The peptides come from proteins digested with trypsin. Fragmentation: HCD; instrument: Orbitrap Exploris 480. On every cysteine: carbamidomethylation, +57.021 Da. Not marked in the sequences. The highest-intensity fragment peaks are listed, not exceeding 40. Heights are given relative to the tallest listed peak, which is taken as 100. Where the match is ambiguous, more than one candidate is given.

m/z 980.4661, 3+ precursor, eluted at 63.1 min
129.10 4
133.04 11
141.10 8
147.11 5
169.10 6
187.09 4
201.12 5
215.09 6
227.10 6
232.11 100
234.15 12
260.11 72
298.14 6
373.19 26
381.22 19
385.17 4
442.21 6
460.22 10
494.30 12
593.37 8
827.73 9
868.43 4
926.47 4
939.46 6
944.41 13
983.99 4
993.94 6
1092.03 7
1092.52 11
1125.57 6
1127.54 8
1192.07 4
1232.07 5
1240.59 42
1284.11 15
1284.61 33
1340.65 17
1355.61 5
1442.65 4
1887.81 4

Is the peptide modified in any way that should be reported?
No.

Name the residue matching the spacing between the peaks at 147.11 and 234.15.
The separation is 87.04, consistent with serine (S) at residue mass 87.03.

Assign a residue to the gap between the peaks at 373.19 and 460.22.
gap=87.03; residue=serine (S); residue mass=87.03

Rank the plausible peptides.
CVLSPEASEDDLNRLDSVACDVLFSK (prob. 99%)

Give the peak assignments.
232.11,a2
260.11,b2
1240.59,y11
1284.61,y23²⁺ iso1
373.19,b3
381.22,y3
1340.65,y24²⁺
1284.11,y23²⁺
234.15,y2
494.30,y4
133.04,a1
1092.52,y19²⁺ iso1
460.22,b4
1127.54,y20²⁺
593.37,y5
1092.03,y19²⁺
939.46,y8
442.21,b4-H2O
298.14,int. PEA
1125.57,y10
227.10,int. PE
201.12,int. LS
1232.07,y22-NH3²⁺
147.11,y1
926.47,y16²⁺
983.99,y17²⁺
868.43,y7
129.10,y1-H2O
385.17,int. SPEA
1192.07,y21²⁺

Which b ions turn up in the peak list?
b2, b3 and b4.

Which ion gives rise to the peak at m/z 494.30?
m/z 494.30 = y4; the last 4 residues (LFSK), charge 1+.